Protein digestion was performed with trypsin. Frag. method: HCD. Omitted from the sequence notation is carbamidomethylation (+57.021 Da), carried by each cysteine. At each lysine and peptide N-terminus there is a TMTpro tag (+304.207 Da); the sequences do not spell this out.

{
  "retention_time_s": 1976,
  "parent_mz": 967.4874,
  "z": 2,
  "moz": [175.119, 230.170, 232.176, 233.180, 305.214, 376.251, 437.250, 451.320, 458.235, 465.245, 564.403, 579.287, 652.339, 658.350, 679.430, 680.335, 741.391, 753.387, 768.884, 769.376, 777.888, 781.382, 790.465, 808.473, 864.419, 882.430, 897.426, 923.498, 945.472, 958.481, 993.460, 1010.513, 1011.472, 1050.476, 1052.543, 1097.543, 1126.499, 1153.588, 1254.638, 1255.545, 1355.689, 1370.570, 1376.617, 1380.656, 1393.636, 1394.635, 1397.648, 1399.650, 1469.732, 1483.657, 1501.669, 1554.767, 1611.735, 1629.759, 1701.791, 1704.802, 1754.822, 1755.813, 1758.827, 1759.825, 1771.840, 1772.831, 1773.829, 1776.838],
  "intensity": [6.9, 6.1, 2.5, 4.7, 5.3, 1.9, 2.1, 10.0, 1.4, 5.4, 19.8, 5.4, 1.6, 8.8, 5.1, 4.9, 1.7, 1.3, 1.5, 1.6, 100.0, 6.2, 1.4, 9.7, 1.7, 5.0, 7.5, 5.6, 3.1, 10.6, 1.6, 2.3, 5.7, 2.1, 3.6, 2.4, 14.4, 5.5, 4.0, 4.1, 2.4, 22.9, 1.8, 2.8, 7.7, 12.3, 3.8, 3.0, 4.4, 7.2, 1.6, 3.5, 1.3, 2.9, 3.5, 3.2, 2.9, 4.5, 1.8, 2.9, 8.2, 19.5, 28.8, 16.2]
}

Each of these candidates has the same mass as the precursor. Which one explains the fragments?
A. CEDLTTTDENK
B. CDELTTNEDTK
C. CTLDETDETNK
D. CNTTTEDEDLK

Choice D, CNTTTEDEDLK. The b and y ion matches total 4 for A, 4 for B, 4 for C and 20 for D.

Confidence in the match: confident
Marked peaks: 305.214 (tag ion), 437.250 (a1), 451.320 (y1), 465.245 (b1), 564.403 (y2), 579.287 (b2), 652.339 (a3), 679.430 (y3), 680.335 (b3), 753.387 (a4), 781.382 (b4), 790.465 (y4-H2O), 808.473 (y4), 864.419 (b5-H2O), 882.430 (b5), 923.498 (y5), 958.481 (parent-H2O 2+), 993.460 (b6-H2O), 1011.472 (b6), 1052.543 (y6), 1126.499 (b7), 1153.588 (y7), 1254.638 (y8), 1255.545 (b8), 1355.689 (y9), 1370.570 (b9), 1469.732 (y10), 1483.657 (b10)